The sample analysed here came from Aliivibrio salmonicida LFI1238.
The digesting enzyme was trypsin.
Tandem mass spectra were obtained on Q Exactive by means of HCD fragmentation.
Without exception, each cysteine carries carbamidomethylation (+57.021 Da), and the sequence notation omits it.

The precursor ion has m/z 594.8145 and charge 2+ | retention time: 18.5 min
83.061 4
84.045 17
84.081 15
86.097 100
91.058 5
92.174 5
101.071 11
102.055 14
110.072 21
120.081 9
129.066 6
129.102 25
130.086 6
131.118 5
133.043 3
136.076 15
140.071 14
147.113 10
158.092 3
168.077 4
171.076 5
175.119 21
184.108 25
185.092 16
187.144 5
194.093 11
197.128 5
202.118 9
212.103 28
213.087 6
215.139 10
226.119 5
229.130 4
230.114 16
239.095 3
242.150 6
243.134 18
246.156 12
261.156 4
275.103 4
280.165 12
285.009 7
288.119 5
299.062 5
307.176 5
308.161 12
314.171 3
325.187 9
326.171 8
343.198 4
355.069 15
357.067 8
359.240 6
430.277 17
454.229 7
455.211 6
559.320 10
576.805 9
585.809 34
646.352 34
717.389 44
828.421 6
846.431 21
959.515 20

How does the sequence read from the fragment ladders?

The neutral mass of the precursor (m/z 594.8145, 2+) is 1187.614 Da.

The y ions, taken from the C-terminus, build up from water plus a proton (19.018):
y1 175.119: +156.101 = R
y2 246.156: +71.037 = A
y3 359.240: +113.084 = L/I
y4 430.277: +71.037 = A
y5 559.320: +129.043 = E
y6 646.352: +87.032 = S
y7 717.389: +71.037 = A
y8 846.431: +129.042 = E
y9 959.515: +113.084 = L/I
From the last y ion up to MH+: 229.11 = perhaps Q + T (order unknown)

For the b series, read from the N-terminus and start from a proton (1.007):
b2 230.114: +229.107 = perhaps Q + T (order unknown)
b3 343.198: +113.084 = L/I

These steps get as far as [229.107 Da]LEASEALAR, leaving the gaps open. Each L may be isoleucine.

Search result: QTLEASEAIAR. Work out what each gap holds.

The gap of 229.107 is QT, calculated 229.106.
Total: 1187.615 Da calculated, 1187.614 Da from the precursor.

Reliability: 99%
Peaks accounted for:
175.119: y1
246.156: y2
359.240: y3
430.277: y4
559.320: y5
280.165: y5++
646.352: y6
717.389: y7
846.431: y8
959.515: y9
230.114: b2
343.198: b3
158.092: y1-NH3
229.130: y2-NH3
828.421: y8-H2O
212.103: b2-H2O
213.087: b2-NH3
325.187: b3-H2O
326.171: b3-NH3
454.229: b4-H2O
455.211: b4-NH3
101.071: a1
202.118: a2
585.809: precursor-H2O++
187.144: internal-TL-CO
197.128: internal-TL-H2O
215.139: internal-TL
243.134: internal-LE
288.119: internal-EAS
314.171: internal-LEA
84.045: imm(E-H2O)
86.097: imm(L/I)
102.055: imm(E)